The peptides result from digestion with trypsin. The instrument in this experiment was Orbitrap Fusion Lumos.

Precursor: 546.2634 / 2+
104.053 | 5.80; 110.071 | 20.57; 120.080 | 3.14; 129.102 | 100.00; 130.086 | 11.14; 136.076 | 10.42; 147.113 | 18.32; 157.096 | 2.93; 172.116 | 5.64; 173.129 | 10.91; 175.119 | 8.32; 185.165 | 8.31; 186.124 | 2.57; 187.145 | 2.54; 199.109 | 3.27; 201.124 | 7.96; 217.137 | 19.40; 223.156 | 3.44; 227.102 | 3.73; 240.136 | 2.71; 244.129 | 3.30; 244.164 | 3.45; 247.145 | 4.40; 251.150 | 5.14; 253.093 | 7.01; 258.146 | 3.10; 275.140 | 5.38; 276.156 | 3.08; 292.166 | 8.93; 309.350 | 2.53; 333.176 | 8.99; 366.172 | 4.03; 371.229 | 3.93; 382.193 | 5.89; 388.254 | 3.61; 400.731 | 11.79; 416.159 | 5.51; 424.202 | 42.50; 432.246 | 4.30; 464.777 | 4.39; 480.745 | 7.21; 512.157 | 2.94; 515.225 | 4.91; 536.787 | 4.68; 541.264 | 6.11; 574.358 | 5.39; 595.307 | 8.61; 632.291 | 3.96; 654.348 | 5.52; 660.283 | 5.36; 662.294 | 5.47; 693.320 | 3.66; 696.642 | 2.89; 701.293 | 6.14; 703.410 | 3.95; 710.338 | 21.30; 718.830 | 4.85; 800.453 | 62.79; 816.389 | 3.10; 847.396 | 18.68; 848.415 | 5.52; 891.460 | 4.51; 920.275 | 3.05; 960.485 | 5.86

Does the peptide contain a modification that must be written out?
Modifications to report: none.

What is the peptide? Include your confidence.
1) MLHDYVGEK (prob. 0.99)

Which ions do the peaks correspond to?
129.102 y1-H2O, 424.202 y7++, 710.338 y6, 110.071 immonium H, 217.137 a2, 847.396 y7, 147.113 y1, 130.086 y1-NH3, 136.076 immonium Y, 333.176 y3, 595.307 y5, 480.745 y8++, 382.193 b3, 960.485 y8, 104.053 immonium M, 416.159 HDY internal, 660.283 b5, 515.225 HDYV internal, 432.246 y4, 632.291 a5, 258.146 y2-H2O, 276.156 y2

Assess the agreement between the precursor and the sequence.
Calc. m/z 546.2631, error +0.5 ppm.

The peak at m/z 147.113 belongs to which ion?
The identity of the m/z 147.113 peak is y1: the last residue (K), charge 1+.

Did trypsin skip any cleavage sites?
None were missed.

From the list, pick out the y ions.
y1, y2, y3, y4, y5, y6, y7 and y8.